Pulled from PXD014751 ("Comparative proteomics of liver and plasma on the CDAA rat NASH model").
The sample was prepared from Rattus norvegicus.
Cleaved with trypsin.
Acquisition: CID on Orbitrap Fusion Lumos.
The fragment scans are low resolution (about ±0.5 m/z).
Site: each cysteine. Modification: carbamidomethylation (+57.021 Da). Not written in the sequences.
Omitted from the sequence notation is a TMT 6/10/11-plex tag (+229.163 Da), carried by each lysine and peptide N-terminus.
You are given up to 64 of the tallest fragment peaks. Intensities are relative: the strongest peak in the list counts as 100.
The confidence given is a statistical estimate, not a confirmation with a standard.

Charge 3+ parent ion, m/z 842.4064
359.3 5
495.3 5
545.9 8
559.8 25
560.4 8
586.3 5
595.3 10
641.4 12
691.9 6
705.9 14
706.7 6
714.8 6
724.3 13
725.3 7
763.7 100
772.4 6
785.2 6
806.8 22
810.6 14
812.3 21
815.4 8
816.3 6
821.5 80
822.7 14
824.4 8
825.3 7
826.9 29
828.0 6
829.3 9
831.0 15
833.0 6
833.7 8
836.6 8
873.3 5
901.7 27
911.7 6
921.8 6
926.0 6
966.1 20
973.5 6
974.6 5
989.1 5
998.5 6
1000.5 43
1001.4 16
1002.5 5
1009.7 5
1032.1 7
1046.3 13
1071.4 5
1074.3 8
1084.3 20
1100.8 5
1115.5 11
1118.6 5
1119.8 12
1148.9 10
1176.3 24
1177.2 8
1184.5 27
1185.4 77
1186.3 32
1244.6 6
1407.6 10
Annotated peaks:
  595.3 y4
  724.3 y5 +E
  1000.5 y7 +FE
  1115.5 y8 +D
  1244.6 y9 +E
  1407.6 y10 +Y
  1084.3 y14^2
  359.3 b1 +E
  495.3 b4^2 +CKI
  1118.6 b5 +E
  559.8 b5^2
  641.4 b6^2 +Y
  705.9 b7^2 +E
  763.7 b8^2 +D
  901.7 b10^2 +FE
  966.1 b11^2 +E
  1046.3 b12^2 +C
  1119.8 b13^2 +F
  1176.3 b14^2 +L
  725.3 y5 13C
  1001.4 y7 13C
Proposed sequence: ECKIEYEDFEECFLR - 99%
Elemental formula: C106[13C]8H171N23[15N]2O35S2 | Error: -1.8 ppm | Bonds covered: 11 of 14